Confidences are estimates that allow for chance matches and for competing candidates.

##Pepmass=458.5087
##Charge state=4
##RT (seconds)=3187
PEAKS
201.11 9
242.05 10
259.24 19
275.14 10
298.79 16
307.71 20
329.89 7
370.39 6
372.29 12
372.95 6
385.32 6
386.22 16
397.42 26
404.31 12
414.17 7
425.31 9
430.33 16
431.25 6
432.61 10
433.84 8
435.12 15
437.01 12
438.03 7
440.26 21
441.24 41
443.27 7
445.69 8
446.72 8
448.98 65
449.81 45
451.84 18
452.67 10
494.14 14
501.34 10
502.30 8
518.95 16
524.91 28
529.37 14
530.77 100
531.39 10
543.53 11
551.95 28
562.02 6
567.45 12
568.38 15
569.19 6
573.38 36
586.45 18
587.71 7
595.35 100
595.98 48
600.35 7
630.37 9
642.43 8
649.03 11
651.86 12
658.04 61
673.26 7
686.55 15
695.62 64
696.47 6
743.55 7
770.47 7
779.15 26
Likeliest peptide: LKEASESVAALSKELAGK
Est. probability: 0.95
PTMs: none | Molecular formula: C79H139N21O28 | Theoretical neutral mass: 1830.0098 Da | Cleavages seen: 6 of 17 | Protein match: Dynein axonemal heavy chain 5 (Dnah5, Q8VHE6)
Ion assignments:
242.05	b2
259.24	y5++
275.14	y3
425.31	b4-NH3
435.12	y13+++
494.14	b10++ or y10++
529.37	b5
530.77	y16+++
573.38	y17+++
649.03	b13-H2O++
651.86	y13++
658.04	b13++
695.62	y14++
779.15	b15++

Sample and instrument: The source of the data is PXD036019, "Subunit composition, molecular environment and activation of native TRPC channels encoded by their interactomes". Species in the dataset: Mus musculus and Rattus norvegicus. The study characterises the subunit composition and interactomes of native TRPC channel complexes in rodent brain by affinity purification of solubilised plasma membrane fractions with TRPC isoform-specific antibodies, followed by LC-MS/MS. Purifications from rat and mouse brain use different detergents, and purifications from TRPC knockout mouse brains serve as specificity controls. Recorded for this sample: material: brain plasma membrane-enriched fraction; extract: solubilised in ComplexioLyte CL-91. The protease here was trypsin. Fragments were measured at unit resolution, so match them within 0.5 m/z.